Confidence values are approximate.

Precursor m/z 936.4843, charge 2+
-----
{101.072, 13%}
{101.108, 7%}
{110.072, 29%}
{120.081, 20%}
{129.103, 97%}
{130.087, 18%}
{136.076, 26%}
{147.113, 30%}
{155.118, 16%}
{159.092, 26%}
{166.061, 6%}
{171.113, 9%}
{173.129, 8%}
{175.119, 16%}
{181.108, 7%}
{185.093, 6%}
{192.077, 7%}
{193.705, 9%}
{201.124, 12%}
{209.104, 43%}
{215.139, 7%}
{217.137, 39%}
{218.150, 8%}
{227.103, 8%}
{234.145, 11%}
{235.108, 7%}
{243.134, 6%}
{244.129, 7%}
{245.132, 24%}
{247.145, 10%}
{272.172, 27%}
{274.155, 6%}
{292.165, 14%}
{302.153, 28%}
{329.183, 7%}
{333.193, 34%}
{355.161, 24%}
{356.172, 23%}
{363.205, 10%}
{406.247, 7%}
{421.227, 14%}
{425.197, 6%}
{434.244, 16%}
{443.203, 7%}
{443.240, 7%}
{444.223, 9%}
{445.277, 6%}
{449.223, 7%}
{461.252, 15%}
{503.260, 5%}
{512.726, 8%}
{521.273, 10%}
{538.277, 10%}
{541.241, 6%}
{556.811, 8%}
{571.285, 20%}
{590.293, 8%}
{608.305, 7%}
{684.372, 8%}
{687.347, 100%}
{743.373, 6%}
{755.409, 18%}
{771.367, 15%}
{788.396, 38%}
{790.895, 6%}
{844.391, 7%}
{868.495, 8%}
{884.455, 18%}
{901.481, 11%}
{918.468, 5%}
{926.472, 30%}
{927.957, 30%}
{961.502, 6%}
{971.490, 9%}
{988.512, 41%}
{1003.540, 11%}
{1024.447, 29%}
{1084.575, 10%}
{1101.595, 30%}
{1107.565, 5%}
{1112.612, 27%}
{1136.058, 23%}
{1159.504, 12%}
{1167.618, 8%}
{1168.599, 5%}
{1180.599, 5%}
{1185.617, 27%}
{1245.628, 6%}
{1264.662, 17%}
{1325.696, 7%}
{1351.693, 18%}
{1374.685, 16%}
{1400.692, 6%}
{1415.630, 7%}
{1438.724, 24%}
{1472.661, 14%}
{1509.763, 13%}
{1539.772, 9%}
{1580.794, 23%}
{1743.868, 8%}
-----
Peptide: KYAASSYLSLTPEQWK
Probability: 99%
Modified residues: none
Theoretical neutral mass: 1870.9465 Da
Mass error: +4.0 ppm
Explained intensity: 54%
Cleavages seen: 15 of 15
Neutral mass: 1870.954 Da
Labelled peaks:
y5: 687.35
y1-H2O: 129.10
y8: 988.51
y6: 788.40
y2: 333.19
y9: 1101.60
y1: 147.11
b11: 1185.62
imm. W: 159.09
imm. Y: 136.08
internal PEQ: 355.16
y12: 1438.72
y14: 1580.79
y1-NH3: 130.09
b8: 884.46
y11: 1351.69
y10: 1264.66
b4: 434.24
y3: 461.25
b7: 771.37
b2: 292.17
imm. Q: 101.07
y13: 1509.76
internal LS: 201.12
y7: 901.48
b10: 1084.58
b5: 521.27
b3: 363.21
b9: 971.49
y3-NH3: 444.22
b14: 1539.77
y4: 590.29
internal LS-CO: 173.13
internal PE: 227.10
y15: 1743.87
y3-H2O: 443.24
a1: 101.11
internal LT: 215.14
internal YA: 235.11
a4: 406.25
b6: 608.31
y14++: 790.90
a7: 743.37
internal PEQW: 541.24
b2-H2O: 274.16
b11-NH3: 1168.60
b5-H2O: 503.26

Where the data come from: Sample from Homo sapiens. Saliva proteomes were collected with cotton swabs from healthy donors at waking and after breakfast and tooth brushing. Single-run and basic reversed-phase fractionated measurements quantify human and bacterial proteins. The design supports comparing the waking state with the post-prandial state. Sample conditions: material: saliva; clinical group: healthy; fraction: 8. Fragment ions were generated by HCD.